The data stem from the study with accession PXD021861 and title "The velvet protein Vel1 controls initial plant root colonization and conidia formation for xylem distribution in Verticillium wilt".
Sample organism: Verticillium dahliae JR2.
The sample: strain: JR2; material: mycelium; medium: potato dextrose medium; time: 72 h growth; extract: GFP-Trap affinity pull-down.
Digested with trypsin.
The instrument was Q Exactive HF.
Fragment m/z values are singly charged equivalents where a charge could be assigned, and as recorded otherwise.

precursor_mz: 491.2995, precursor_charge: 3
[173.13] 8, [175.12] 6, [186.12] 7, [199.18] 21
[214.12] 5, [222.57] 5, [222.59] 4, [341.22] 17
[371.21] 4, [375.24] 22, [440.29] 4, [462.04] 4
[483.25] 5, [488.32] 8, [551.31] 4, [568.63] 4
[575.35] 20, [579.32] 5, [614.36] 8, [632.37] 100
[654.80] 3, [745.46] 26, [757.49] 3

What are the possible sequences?
- IINVSSILGSISLR: confident, 99%

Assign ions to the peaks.
175.12 y1, 186.12 internal-NV-CO, 199.18 a2, 214.12 internal-NV, 341.22 b3, 375.24 y3, 440.29 b4, 488.32 y4, 575.35 y5, 632.37 y6, 745.46 y7

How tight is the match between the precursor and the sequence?
m/z calculated: 491.2996. Resulting error: -0.2 ppm.